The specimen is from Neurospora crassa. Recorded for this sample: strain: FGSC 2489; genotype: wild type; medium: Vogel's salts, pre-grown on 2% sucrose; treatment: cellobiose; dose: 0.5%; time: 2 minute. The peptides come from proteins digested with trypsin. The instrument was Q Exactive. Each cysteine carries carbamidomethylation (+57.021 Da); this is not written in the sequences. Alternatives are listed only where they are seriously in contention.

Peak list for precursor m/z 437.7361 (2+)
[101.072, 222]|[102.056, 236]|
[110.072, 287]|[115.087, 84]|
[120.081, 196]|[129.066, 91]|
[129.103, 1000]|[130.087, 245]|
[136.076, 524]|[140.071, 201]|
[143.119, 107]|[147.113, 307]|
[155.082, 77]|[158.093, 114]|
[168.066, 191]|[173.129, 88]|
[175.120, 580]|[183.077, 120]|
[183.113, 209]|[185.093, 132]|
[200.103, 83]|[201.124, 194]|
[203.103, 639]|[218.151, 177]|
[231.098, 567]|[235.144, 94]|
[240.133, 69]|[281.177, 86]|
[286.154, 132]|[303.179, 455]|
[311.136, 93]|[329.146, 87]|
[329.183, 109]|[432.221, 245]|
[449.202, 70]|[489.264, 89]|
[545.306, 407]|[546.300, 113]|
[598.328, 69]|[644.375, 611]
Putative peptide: TEVLEQR
Match probability: 0.99
Competing matches: none
Explained intensity: 45%
Protein: NADH:ubiquinone reductase (non-electrogenic) (nde-2, Q7S2Y9)
Residues whose order the peaks leave open: T1-E2
Ions assigned: 101.072: imm(Q) | 102.056: imm(E) | 158.093: y1-NH3+ | 175.120: y1+ | 203.103: a2+ | 231.098: b2+ | 286.154: y2-NH3+ | 303.179: y2+ | 432.221: y3+ | 545.306: y4+ | 644.375: y5+